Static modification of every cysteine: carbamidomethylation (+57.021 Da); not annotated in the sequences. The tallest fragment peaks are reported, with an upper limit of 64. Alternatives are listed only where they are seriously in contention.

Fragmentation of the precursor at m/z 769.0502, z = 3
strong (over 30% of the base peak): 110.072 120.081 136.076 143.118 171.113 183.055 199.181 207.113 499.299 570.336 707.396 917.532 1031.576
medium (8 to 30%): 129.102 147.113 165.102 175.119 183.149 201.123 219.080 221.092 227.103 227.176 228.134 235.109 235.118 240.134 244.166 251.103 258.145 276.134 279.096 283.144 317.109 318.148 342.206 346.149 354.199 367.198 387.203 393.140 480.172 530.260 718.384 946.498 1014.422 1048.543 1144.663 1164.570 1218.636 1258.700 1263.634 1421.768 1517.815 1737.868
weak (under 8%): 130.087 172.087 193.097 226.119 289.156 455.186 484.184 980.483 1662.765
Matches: {"GISFYSNDYNINPIHAPINR": "very strong, 99%"}
Mods: none | Elemental formula: C104H153N29O31 | Mass error: +0.0 ppm | Share of listed intensity explained: 65% | Backbone bonds with an ion: 12 of 19 | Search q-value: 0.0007 | Stretches of unproven order: G1-I2, F4-Y5, S6-D8, P13-I14, P17-N19
Ions assigned: Imm-H 110.072 | Imm-F 120.081 | Imm-Y 136.076 | a2 143.118 | b2 171.113 | y1 175.119 | int(IS) 201.123 | int(SF-CO) 207.113 | int(NI) 228.134 | int(SF) 235.109 | b3-H2O 240.134 | int(YS) 251.103 | b3 258.145 | int(DY) 279.096 | int(SND) 317.109 | y6^2 354.199 | b4-H2O 387.203 | int(NDY) 393.140 | int(YSND) 480.172 | y4 499.299 | y5 570.336 | y6 707.396 | y8 917.532 | y9 1031.576 | y10 1144.663 | y11 1258.700 | y12 1421.768 | y15 1737.868

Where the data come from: The study covers Spodoptera frugiperda and Trichoplusia ni. Recorded for this sample: strain: Sf21; material: cells; extract: tryptic peptides, high pH reversed-phase prefractionated; method: MaxQuant Andromeda peak list, HCD FTMS. Cleavage enzyme: trypsin. These are deconvoluted peaks, so an ion of higher charge, the precursor included, can appear at its 1+ m/z.